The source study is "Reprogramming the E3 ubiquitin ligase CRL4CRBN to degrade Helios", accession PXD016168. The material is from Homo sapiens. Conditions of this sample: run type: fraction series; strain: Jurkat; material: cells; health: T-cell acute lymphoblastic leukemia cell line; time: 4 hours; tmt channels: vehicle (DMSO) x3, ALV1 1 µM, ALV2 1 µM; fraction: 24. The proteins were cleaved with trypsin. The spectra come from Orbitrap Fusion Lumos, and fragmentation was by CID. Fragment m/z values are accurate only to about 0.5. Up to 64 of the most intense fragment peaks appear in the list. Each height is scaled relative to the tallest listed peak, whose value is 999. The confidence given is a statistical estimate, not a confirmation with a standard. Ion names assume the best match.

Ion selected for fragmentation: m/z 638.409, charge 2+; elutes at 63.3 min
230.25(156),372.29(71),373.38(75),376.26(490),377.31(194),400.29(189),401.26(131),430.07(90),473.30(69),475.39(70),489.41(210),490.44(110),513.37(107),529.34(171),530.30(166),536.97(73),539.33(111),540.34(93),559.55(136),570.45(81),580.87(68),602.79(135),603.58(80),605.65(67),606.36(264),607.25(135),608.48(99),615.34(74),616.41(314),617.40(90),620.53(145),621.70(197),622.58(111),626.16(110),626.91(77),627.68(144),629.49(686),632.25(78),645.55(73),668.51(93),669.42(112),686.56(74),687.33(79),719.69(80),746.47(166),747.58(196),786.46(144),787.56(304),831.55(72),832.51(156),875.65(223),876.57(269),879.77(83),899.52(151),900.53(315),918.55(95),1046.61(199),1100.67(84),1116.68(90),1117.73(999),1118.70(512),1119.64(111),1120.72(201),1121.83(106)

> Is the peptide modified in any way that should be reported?
Yes. Modification list: a TMT 6/10/11-plex tag on the N-terminus, oxidation on M1 and a TMT 6/10/11-plex tag on K7.

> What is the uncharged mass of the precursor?
1274.803 Da, which is the difference m/z − 1.00728 multiplied by 2.

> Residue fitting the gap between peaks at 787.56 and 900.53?
A difference of 112.97 is observed; it matches leucine or isoleucine (L/I), residue mass 113.08.

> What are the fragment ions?
376.26 y1 +K(+229.16), 489.41 y2 +I, 786.46 y5 +PLS, 899.52 y6 +L, 787.56 b5, 900.53 b6 +I, 473.30 b2-NH3, 629.49 precursor-H2O^2+

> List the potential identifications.
(+229.16)-M(+15.99)LPLSIK(+229.16)
ID confidence: fairly high, 85%

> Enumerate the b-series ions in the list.
b5 and b6.

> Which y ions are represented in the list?
y1, y2, y5 and y6.